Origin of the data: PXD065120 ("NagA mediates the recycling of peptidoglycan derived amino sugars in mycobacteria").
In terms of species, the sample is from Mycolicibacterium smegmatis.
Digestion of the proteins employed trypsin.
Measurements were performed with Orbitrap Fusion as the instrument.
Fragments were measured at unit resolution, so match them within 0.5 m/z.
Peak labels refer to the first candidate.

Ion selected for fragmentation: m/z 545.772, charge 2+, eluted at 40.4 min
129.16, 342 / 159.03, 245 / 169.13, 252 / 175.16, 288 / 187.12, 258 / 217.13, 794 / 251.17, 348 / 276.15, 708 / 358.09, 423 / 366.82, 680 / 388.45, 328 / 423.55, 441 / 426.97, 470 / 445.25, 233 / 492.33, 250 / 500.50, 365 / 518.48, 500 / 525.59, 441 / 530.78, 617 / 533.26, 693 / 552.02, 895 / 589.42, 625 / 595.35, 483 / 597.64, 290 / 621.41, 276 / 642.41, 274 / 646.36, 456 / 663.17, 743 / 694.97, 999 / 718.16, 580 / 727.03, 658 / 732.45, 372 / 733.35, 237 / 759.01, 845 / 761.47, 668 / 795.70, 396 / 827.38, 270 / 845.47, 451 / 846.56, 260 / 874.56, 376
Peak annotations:
y1 175.16
y5 533.26
y6 646.36
y7 761.47
y8 874.56
b2 217.13
b4 445.25
Match: TDLDLTEAGR 99%
Mods: none | Backbone bonds with an ion: 5 of 9 | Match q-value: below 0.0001 | Taxon: Mycolicibacterium smegmatis | Neutral mass: 1089.529 Da | Residues the ladder does not order: T1-D2, T6-G9